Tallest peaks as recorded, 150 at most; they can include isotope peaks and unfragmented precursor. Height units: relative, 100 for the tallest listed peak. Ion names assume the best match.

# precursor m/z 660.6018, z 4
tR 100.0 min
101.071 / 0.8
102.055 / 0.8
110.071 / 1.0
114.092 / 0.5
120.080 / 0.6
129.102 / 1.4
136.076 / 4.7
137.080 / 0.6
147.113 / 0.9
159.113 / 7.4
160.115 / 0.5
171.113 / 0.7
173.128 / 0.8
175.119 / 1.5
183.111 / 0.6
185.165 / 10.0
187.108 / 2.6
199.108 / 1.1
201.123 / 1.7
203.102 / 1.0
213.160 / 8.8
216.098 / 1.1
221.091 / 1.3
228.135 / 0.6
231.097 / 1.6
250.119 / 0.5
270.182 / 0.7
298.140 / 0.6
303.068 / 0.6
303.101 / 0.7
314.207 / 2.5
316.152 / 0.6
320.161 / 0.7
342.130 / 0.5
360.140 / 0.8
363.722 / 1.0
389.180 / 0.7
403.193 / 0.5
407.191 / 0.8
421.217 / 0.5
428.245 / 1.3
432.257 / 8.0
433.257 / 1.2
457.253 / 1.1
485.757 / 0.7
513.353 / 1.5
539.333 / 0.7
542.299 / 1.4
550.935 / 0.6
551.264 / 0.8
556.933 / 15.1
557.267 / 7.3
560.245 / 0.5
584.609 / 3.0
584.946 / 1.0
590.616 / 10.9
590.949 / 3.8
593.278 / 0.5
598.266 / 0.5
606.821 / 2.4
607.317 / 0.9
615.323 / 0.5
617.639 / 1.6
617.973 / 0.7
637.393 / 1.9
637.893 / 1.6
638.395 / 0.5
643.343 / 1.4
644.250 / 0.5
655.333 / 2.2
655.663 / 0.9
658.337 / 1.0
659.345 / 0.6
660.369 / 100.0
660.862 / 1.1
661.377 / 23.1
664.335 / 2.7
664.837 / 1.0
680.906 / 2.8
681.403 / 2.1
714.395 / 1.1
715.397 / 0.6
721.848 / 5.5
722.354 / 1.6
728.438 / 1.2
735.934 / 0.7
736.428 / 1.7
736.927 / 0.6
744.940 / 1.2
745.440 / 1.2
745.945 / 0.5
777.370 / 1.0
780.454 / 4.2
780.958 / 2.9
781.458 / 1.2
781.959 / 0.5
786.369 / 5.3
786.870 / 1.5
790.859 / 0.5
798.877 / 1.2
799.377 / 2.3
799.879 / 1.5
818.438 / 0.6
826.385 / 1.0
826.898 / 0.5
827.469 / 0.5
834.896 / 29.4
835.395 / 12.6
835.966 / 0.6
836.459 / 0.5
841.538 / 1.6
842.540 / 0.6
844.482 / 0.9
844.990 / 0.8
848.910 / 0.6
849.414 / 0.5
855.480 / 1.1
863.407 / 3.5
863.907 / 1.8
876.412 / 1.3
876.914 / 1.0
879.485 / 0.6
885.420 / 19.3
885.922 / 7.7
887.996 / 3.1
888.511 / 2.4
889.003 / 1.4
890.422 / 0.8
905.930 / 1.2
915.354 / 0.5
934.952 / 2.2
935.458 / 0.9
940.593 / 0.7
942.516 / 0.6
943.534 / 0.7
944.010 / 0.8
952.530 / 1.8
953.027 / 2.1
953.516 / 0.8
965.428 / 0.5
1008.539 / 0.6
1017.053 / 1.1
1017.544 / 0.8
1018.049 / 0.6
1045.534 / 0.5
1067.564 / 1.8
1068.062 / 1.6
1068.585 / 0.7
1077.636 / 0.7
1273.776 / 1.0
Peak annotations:
159.113  a2
136.076  immonium Y
780.454  y14²⁺
887.996  y16²⁺
780.958  y14²⁺ M+1
680.906  y12²⁺
187.108  b2
314.207  y8³⁺
953.027  y17²⁺ M+1
681.403  y12²⁺ M+1
637.393  y11²⁺
1067.564  y19²⁺
952.530  y17²⁺
736.428  y13-NH3²⁺
1068.062  y19²⁺ M+1
841.538  y7
637.893  y11²⁺ M+1
513.353  y4
129.102  y1-H2O
433.257  internal-PVHV
728.438  y6
744.940  y13²⁺
781.458  y14²⁺ M+2
745.440  y13²⁺ M+1
1017.053  y18²⁺
110.071  immonium H
1273.776  y11
844.482  y15²⁺
147.113  y1
102.055  immonium E
101.071  immonium Q
360.140  internal-TEE
944.010  y17-NH3²⁺
407.191  b4
844.990  y15²⁺ M+1
940.593  y8
389.180  b4-H2O
943.534  y17-H2O²⁺
539.333  y9²⁺
320.161  internal-VYG
1077.636  y9
735.934  y13-H2O²⁺
137.080  immonium Y M+1
1008.539  y18-NH3²⁺
736.927  y13-NH3²⁺ M+1
835.966  y15-NH3²⁺
818.438  y22³⁺
879.485  y16-NH3²⁺
842.540  y7 M+1
638.395  y11²⁺ M+2
421.217  internal-SPVH
745.945  y13²⁺ M+2
160.115  a2 M+1
781.959  y14²⁺ M+3
342.130  internal-TEE-H2O
Leading candidate: SVYGVTEESQAQSPVHVLSQPIRK, 0.99
PTMs: none; Calculated mass: 2638.3715 Da; Cleavages seen: 17 of 23; From protein: Regulator of G-protein signaling 6 (RGS6, P49758); Protein positions: 232-255; Taxon: Homo sapiens

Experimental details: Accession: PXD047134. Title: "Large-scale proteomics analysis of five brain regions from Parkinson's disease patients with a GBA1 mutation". Species: Homo sapiens. The sample: material: brain tissue; clinical group: idiopathic Parkinson's disease. Proteins were proteolysed with trypsin. Acquired on Q Exactive HF with HCD.